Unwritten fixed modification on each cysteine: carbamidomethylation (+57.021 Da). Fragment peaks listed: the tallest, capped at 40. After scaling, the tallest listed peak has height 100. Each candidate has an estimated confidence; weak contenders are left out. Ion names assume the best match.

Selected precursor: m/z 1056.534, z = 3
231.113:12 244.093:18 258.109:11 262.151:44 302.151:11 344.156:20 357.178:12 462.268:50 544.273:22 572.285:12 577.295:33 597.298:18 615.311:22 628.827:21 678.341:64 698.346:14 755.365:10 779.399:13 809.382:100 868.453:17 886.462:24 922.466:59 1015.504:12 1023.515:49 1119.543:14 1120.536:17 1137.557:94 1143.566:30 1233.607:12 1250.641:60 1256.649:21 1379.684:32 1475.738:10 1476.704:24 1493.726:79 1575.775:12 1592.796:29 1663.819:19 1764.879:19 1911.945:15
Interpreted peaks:
262.151: y2 +SR
462.268: y4 +TV
577.295: y5 +D
678.341: y6 +T
809.382: y7 +M
922.466: y8 +L
1023.515: y9 +T
1137.557: y10 +N
1250.641: y11 +L
1379.684: y12 +E
1493.726: y13 +N
1592.796: y14 +V
1663.819: y15 +A
1764.879: y16 +T
1911.945: y17 +F
544.273: b5
615.311: b6 +A
886.462: b9 +TGI
1015.504: b10 +E
1143.566: b11 +Q
1256.649: b12 +I
1119.543: y10-H2O
1120.536: y10-NH3
1233.607: y11-NH3
1476.704: y13-NH3
597.298: b6-H2O
698.346: b7-H2O
755.365: b8-H2O
868.453: b9-H2O
244.093: int. NE
258.109: int. EQ
344.156: int. SQQ
357.178: int. NEL
Best candidate: TVSQQATGIEQIFTAVNELNTLMTDTVSR - 0.99
Mods: none | Bonds covered: 20 of 28 | Taxon: Myxococcus xanthus | Observed mass: 3166.580 Da | Order not fixed by the main ion series: T1-Q5, T7-I9, T26-V27, S28-R29

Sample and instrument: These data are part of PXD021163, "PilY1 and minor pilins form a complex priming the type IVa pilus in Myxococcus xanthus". Derived from Myxococcus xanthus DK 1622. Sample details: strain: DK1622 derivative. Digestion of the proteins employed trypsin. Measured on Q Exactive.